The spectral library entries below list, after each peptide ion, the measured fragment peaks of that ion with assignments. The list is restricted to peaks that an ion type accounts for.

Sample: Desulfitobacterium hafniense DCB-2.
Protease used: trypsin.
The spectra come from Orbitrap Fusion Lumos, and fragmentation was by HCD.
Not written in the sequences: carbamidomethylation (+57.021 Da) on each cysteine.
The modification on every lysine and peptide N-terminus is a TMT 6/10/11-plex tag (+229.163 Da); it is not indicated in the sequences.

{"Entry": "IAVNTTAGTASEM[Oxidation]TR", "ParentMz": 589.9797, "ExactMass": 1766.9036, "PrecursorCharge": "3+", "ms2": {"141.067": [0.05, "int. GT-18"], "145.098": [0.09, "int. TA-28"], "158.094": [0.04, "y1-17"], "159.078": [0.05, "int. GT"], "173.094": [0.05, "int. TA"], "175.120": [0.14, "y1"], "198.089": [0.14, "int. NT-18"], "212.105": [0.09, "y3^2+"], "214.120": [0.03, "int. VN"], "216.100": [0.02, "int. NT"], "230.115": [0.02, "int. TAG"], "230.172": [0.15, "whole tag"], "259.142": [0.07, "y2-17"], "276.169": [0.07, "y2"], "315.262": [0.10, "a1"], "343.257": [0.24, "b1"], "359.207": [0.10, "y3-64"], "386.300": [0.05, "a2"], "414.295": [0.90, "b2"], "423.206": [0.07, "y3"], "425.694": [0.05, "y8-18^2+"], "485.369": [0.09, "a3"], "488.250": [0.07, "y4-64"], "513.364": [1.00, "b3"], "552.249": [0.07, "y4"], "575.283": [0.32, "y5-64"], "599.413": [0.07, "a4"], "627.408": [0.80, "b4"], "639.282": [0.28, "y5"], "646.321": [0.27, "y6-64"], "700.461": [0.06, "a5"], "710.319": [0.17, "y6"], "710.446": [0.27, "b5-18"], "728.456": [0.23, "b5"], "747.369": [0.15, "y7-64"], "801.510": [0.03, "a6"], "804.391": [0.61, "y8-64"], "811.368": [0.07, "y7"], "811.494": [0.13, "b6-18"], "829.505": [0.10, "b6"], "850.379": [0.09, "y8-18"], "868.389": [0.23, "y8"], "875.428": [0.39, "y9-64"], "900.542": [0.04, "b7"], "921.416": [0.07, "y9-18"], "939.427": [0.10, "y9"], "957.564": [0.04, "b8"], "976.476": [0.06, "y10-64"]}}
Probability correct: 0.99